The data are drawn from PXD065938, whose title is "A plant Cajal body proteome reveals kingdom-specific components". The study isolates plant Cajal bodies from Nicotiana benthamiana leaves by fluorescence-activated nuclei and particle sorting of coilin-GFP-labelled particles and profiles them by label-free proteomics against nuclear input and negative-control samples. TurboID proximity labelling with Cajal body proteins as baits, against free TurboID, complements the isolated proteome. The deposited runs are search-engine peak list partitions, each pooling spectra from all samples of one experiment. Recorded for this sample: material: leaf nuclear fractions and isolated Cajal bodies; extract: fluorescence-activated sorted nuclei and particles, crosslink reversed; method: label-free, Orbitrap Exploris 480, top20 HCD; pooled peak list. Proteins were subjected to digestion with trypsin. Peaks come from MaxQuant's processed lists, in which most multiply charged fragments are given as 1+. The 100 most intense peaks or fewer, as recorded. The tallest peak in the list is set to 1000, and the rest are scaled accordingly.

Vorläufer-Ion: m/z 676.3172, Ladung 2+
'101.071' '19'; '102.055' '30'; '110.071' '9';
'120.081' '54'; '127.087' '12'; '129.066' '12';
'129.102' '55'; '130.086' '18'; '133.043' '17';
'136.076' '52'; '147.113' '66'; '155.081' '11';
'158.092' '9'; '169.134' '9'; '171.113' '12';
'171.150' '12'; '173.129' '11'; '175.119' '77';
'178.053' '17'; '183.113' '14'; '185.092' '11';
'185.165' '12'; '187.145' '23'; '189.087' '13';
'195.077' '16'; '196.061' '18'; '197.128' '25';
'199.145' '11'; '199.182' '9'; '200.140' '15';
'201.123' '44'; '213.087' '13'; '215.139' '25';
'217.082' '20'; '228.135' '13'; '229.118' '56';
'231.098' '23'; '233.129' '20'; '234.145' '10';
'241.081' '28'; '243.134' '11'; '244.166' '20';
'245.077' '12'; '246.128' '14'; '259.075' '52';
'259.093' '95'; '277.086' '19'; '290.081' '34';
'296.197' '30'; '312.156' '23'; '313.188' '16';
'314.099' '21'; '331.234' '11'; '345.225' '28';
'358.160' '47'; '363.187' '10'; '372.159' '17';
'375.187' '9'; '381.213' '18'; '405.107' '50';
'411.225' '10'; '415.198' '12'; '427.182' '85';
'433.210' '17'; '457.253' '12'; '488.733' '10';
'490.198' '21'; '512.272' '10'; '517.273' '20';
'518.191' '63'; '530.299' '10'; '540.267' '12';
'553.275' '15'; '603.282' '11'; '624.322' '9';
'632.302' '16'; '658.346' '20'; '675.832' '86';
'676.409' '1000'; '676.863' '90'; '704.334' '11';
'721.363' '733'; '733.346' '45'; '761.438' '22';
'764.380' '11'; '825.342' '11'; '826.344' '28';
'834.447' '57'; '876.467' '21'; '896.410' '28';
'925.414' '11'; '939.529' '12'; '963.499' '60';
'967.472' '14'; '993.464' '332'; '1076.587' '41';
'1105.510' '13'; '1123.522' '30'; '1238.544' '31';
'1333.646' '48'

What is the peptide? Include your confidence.
IDEC[+57.0215]IPAGSYAR - 99%

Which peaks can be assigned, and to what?
- 175.119: y1 +R
- 553.275: y5
- 721.363: y7 +PA
- 834.447: y8 +I
- 1123.522: y10 +EC[+57.0215]
- 1238.544: y11 +D
- 229.118: b2 +ID
- 358.160: b3 +E
- 518.191: b4 +C[+57.0215]
- 158.092: y1-NH3
- 704.334: y7-NH3
- 488.733: y9-H2O(2+)
- 1105.510: y10-H2O
- 925.414: b9-H2O
- 201.123: a2
- 490.198: a4
- 405.107: internal-DEC[+57.0215]
- 102.055: imm(E)
- 133.043: imm(C(cam))
- 136.076: imm(Y)

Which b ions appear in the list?
b2, b3 and b4.

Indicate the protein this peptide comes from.
Pre-rRNA-processing protein TSR1 homolog (LOC104229370, A0A1U7WP05, Nicotiana sylvestris), residues 546 to 557; it is shared, with other genes numbering 1.

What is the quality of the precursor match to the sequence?
Theory gives m/z 676.3192; the error is then -2.9 ppm.